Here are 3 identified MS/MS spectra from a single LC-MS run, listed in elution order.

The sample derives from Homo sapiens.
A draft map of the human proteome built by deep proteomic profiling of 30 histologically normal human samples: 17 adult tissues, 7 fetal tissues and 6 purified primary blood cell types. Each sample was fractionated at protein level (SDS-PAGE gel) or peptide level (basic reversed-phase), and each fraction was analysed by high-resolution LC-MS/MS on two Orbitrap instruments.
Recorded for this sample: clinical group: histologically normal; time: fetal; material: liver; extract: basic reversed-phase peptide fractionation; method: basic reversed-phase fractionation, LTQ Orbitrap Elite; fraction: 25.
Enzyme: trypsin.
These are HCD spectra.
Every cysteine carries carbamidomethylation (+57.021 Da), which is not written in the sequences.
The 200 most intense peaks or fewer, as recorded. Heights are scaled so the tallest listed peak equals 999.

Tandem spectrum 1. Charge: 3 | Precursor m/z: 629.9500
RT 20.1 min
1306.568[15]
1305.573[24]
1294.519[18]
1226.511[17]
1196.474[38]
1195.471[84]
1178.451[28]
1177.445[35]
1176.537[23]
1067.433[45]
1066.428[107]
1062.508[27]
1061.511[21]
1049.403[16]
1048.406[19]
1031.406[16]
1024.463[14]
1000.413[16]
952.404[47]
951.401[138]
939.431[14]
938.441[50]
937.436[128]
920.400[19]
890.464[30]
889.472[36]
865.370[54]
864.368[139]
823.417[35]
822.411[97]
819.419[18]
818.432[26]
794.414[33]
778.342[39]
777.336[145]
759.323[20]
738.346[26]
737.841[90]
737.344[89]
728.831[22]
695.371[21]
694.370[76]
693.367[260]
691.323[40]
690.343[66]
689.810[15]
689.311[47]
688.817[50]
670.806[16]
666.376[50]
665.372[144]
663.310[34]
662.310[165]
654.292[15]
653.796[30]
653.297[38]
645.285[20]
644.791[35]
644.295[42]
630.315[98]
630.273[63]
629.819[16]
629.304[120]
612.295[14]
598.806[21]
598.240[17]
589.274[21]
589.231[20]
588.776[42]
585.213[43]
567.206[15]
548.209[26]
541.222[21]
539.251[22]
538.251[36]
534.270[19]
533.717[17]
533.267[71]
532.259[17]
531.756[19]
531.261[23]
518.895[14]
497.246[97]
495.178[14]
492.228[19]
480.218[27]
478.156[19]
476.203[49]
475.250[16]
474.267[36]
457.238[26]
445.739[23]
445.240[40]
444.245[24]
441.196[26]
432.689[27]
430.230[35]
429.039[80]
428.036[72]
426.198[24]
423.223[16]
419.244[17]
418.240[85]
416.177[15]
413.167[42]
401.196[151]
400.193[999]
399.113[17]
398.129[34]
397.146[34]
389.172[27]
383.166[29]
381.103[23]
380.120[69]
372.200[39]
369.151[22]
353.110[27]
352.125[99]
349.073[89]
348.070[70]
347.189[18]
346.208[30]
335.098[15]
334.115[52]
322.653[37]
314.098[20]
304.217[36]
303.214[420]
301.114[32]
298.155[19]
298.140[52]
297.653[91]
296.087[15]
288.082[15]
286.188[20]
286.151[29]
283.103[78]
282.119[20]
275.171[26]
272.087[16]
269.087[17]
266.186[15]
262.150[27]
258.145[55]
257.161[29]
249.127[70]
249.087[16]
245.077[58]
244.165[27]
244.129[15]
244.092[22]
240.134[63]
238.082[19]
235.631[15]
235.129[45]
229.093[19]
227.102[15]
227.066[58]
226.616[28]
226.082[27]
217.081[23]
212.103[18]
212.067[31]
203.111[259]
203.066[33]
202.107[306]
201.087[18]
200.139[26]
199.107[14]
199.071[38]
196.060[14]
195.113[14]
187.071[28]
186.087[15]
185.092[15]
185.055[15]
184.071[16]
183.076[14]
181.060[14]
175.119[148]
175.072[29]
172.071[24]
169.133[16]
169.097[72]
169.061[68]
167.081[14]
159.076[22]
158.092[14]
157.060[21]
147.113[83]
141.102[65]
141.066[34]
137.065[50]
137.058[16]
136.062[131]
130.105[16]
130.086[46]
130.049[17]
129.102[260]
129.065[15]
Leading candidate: RENPPVEDSSDEDDKR (prob. 99%)
Protein's organism: Homo sapiens
Assigned peaks:
157.060 → int. SS-H2O
158.092 → y(1)-NH3
175.072 → int. SS
175.119 → y(1)
185.055 → int. DS-H2O
195.113 → int. PP
203.066 → int. DS
212.103 → int. NP
217.081 → int. ED-CO
226.082 → int. EN-H2O
227.066 → int. ED-H2O
244.092 → int. EN
244.129 → int. DK
245.077 → int. ED
249.127 → b(4)++
286.151 → b(2)
286.188 → y(2)-NH3
297.653 → b(5)++
298.155 → b(5)++ isotope
303.214 → y(2)
304.217 → y(2) isotope
322.653 → y(5)-H2O++
347.189 → b(6)++
372.200 → a(3)
383.166 → b(3)-NH3
389.172 → y(6)++
400.193 → b(3)
401.196 → b(3) isotope
418.240 → y(3)
419.244 → y(3) isotope
423.223 → int. PPVE
432.689 → y(7)++
441.196 → int. PVED
476.203 → y(8)++
480.218 → b(4)-NH3
497.246 → b(4)
533.267 → y(4)
533.717 → y(9)++
534.270 → y(4) isotope
538.251 → int. PPVED
539.251 → int. PPVED isotope
589.231 → y(10)-H2O++
598.240 → y(10)++
644.295 → y(5)-H2O
645.285 → y(5)-NH3
662.310 → y(5)
663.310 → y(5) isotope
665.372 → a(6)
666.376 → a(6) isotope
693.367 → b(6)
694.370 → b(6) isotope
695.371 → b(6) 2nd isotope
759.323 → y(6)-H2O
777.336 → y(6)
778.342 → y(6) isotope
794.414 → a(7)
822.411 → b(7)
823.417 → b(7) isotope
864.368 → y(7)
865.370 → y(7) isotope
937.436 → b(8)
938.441 → b(8) isotope
951.401 → y(8)
952.404 → y(8) isotope
1024.463 → b(9)
1066.428 → y(9)
1067.433 → y(9) isotope
1195.471 → y(10)
1196.474 → y(10) isotope

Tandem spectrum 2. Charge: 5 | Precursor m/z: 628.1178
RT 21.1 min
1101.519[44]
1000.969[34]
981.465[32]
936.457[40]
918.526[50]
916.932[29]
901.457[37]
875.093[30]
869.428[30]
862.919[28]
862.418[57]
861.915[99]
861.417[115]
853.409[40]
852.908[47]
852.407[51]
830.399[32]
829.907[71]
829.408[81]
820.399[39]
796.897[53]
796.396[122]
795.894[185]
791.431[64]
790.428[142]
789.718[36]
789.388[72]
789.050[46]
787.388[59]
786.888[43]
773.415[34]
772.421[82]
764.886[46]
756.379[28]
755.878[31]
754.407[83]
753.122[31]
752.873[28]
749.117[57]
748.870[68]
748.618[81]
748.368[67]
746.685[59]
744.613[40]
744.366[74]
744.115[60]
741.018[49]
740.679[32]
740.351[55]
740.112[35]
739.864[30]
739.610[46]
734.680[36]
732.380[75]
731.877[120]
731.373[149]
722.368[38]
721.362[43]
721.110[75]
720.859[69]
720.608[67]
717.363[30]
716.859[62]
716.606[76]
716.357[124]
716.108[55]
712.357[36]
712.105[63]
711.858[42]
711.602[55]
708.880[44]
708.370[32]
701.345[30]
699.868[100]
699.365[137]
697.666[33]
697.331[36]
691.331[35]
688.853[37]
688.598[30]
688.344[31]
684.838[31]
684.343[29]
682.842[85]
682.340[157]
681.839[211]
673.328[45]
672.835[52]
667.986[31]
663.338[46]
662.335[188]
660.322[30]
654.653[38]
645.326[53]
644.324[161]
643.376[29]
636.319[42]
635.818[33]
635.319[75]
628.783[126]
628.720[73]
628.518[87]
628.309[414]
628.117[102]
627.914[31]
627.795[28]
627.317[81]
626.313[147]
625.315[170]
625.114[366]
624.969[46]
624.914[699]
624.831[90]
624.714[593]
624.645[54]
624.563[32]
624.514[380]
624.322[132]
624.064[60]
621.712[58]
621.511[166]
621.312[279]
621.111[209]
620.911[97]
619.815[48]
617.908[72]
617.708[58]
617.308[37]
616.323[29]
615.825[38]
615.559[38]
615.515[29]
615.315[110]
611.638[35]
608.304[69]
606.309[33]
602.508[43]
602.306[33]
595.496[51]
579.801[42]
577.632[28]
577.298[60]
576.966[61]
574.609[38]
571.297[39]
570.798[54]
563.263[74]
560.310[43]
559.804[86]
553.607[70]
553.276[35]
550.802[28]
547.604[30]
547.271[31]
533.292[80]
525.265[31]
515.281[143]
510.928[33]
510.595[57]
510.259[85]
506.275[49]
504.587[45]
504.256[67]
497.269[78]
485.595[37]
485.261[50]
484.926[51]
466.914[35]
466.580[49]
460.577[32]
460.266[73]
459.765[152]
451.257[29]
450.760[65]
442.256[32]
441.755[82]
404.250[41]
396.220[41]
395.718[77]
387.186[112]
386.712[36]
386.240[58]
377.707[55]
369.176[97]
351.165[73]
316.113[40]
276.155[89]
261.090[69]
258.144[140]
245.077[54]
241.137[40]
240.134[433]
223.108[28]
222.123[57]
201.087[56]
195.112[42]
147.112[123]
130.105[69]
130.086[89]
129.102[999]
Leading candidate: EKEKEKKEEEKMEVDEAEKKEEKEK (prob. 99%)
Protein's organism: Homo sapiens
Assigned peaks:
129.102 → y(1)-H2O
130.086 → y(1)-NH3
130.105 → y(1)-H2O isotope
147.112 → y(1)
201.087 → int. EA
240.134 → b(2)-H2O
241.137 → b(2)-H2O isotope
245.077 → int. DE
258.144 → b(2)
261.090 → int. ME
276.155 → y(2)
316.113 → int. DEA
369.176 → b(3)-H2O
377.707 → b(6)-H2O++
386.240 → y(3)-H2O
386.712 → b(6)++
387.186 → b(3)
395.718 → y(6)++
396.220 → y(6)++ isotope
404.250 → y(3)
441.755 → b(7)-H2O++
442.256 → b(7)-H2O++ isotope
450.760 → b(7)++
459.765 → y(7)++
460.266 → y(7)++ isotope
497.269 → b(4)-H2O
506.275 → b(8)-H2O++
515.281 → b(4)
533.292 → y(4)
550.802 → y(9)-H2O++
559.804 → y(9)++
560.310 → y(9)++ isotope
570.798 → b(9)-H2O++
571.297 → b(9)-H2O++ isotope
574.609 → y(14)+++
579.801 → b(9)++
602.306 → y(24)^5
602.508 → y(24)^5 isotope
615.315 → y(10)-H2O++
617.308 → y(15)+++
624.322 → y(10)++
624.514 → precursor-H2O^5
624.714 → precursor-NH3^5
624.914 → precursor-NH3^5 isotope
625.114 → precursor-NH3^5 2nd isotope
625.315 → precursor-NH3^5 3rd isotope
628.117 → precursor^5
635.319 → b(10)-H2O++
635.818 → b(10)-H2O++ isotope
636.319 → b(10)-H2O++ 2nd isotope
644.324 → b(5)
645.326 → b(5) isotope
660.322 → y(16)+++
662.335 → y(5)
663.338 → y(5) isotope
672.835 → y(11)-H2O++
673.328 → y(11)-NH3++
681.839 → y(11)++
682.340 → y(11)++ isotope
682.842 → y(11)++ 2nd isotope
697.331 → b(17)+++
697.666 → b(17)+++ isotope
699.365 → b(11)-H2O++
699.868 → b(11)-H2O++ isotope
708.370 → b(11)++
731.373 → y(12)++
731.877 → y(12)++ isotope
732.380 → y(12)++ 2nd isotope
740.351 → b(18)+++
740.679 → b(18)+++ isotope
741.018 → b(18)+++ 2nd isotope
754.407 → b(6)-H2O
764.886 → b(12)-H2O++
772.421 → b(6)
786.888 → y(13)-H2O++
787.388 → y(13)-NH3++
789.050 → y(19)+++
789.388 → y(19)+++ isotope
789.718 → y(19)+++ 2nd isotope
790.428 → y(6)
791.431 → y(6) isotope
795.894 → y(13)++
796.396 → y(13)++ isotope
796.897 → y(13)++ 2nd isotope
829.408 → b(13)-H2O++
829.907 → b(13)-H2O++ isotope
852.407 → y(14)-H2O++
852.908 → y(14)-H2O++ isotope
853.409 → y(14)-H2O++ 2nd isotope
861.417 → y(14)++
861.915 → y(14)++ isotope
862.418 → y(14)++ 2nd isotope
862.919 → y(14)++ 3rd isotope
918.526 → y(7)
936.457 → b(15)-H2O++
981.465 → y(16)-NH3++
1000.969 → b(16)-H2O++

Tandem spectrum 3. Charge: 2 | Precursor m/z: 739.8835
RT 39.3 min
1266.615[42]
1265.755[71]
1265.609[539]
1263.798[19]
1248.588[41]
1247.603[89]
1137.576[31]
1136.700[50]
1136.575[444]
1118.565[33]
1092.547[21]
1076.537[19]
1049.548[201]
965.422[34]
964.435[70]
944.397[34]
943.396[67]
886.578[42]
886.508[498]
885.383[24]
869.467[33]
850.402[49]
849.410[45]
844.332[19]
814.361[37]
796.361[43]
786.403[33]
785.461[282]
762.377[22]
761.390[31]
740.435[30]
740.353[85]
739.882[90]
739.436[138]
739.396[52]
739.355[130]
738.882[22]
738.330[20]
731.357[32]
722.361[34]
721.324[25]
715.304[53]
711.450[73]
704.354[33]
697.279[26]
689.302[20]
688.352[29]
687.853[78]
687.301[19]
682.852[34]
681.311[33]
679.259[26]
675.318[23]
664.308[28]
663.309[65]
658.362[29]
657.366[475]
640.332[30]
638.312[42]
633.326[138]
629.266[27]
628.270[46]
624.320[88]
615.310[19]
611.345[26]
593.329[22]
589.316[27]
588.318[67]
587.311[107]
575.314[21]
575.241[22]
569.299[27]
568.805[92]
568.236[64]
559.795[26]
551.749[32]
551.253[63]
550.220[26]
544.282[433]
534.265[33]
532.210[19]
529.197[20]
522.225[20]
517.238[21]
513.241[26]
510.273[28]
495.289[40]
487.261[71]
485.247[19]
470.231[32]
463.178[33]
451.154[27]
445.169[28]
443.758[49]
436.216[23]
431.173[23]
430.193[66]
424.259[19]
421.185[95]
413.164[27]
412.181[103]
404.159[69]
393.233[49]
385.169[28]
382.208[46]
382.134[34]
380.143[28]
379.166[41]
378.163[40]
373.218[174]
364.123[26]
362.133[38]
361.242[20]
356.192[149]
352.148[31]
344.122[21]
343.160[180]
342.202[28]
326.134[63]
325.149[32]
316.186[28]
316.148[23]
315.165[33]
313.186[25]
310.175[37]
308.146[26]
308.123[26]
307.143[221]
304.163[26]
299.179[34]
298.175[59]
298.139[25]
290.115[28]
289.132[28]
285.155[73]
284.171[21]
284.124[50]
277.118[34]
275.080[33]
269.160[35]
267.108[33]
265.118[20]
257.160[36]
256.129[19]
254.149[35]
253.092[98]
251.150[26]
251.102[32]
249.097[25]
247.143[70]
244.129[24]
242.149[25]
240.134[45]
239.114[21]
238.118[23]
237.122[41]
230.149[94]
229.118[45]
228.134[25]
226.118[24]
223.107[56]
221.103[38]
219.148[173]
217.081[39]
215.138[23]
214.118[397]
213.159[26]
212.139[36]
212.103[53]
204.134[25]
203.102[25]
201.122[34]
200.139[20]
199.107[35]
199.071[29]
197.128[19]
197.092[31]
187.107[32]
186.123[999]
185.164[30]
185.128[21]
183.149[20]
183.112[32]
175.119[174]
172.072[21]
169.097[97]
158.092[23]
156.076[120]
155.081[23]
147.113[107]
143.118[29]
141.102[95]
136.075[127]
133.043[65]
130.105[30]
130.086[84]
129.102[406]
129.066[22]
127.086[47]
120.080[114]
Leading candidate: NVESYTKLGNPTR (prob. 99%)
Protein's organism: Homo sapiens
Assigned peaks:
136.075 → Imm-Y
158.092 → y(1)-NH3
172.072 → int. GN
175.119 → y(1)
186.123 → a(2)
197.092 → b(2)-NH3
199.071 → int. ES-H2O
199.107 → int. PT
201.122 → int. VE-CO
212.103 → int. NP
212.139 → int. TK-H2O
214.118 → b(2)
217.081 → int. ES
223.107 → int. SY-CO
229.118 → int. VE
230.149 → int. TK
237.122 → int. YT-CO
251.102 → int. SY
265.118 → int. YT
285.155 → int. LGN
298.139 → int. VES-H2O
315.165 → a(3)
316.148 → int. VES
325.149 → b(3)-H2O
326.134 → b(3)-NH3
343.160 → b(3)
352.148 → int. SYT
356.192 → y(3)-NH3
362.133 → int. ESY-H2O
373.218 → y(3)
380.143 → int. ESY
382.208 → int. LGNP
393.233 → y(7)++
412.181 → b(4)-H2O
413.164 → b(4)-NH3
430.193 → b(4)
443.758 → y(8)++
470.231 → y(4)-NH3
487.261 → y(4)
544.282 → y(5)
559.795 → y(10)-H2O++
568.805 → y(10)++
575.241 → b(5)-H2O
624.320 → y(11)-H2O++
633.326 → y(11)++
657.366 → y(6)
739.882 → precursor++
785.461 → y(7)
886.508 → y(8)